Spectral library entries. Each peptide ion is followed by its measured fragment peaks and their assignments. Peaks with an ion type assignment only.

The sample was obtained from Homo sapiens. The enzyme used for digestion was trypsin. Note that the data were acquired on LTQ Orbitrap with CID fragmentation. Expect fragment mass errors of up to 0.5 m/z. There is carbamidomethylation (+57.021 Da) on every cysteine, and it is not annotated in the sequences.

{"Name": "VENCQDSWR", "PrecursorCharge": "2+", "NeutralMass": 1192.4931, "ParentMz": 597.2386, "mzs": [175.2,201.2,229.2,343.2,361.4,426.3,448.4,474.5,483.2,503.3,547.9,563.3,614.4,631.4,673.5,691.4,692.5,728.4,746.4,815.3,851.5,948.5,965.5,1076.6,1094.5], "intensities": [3,13,18,6,16,10,35,22,93,8,17,47,4,5,3,48,3,2,12,3,35,17,100,5,8], "ann": ["y1","a2","b2","b3","y2","y6++","y3","y7-H2O++","y7++","b4","y8++","y4","b5-NH3","b5","y5-H2O","y5","y5 iso1","b6-H2O","b6","b7-H2O","y6","y7-NH3","y7","y8-H2O","y8"]}
Probability: 99%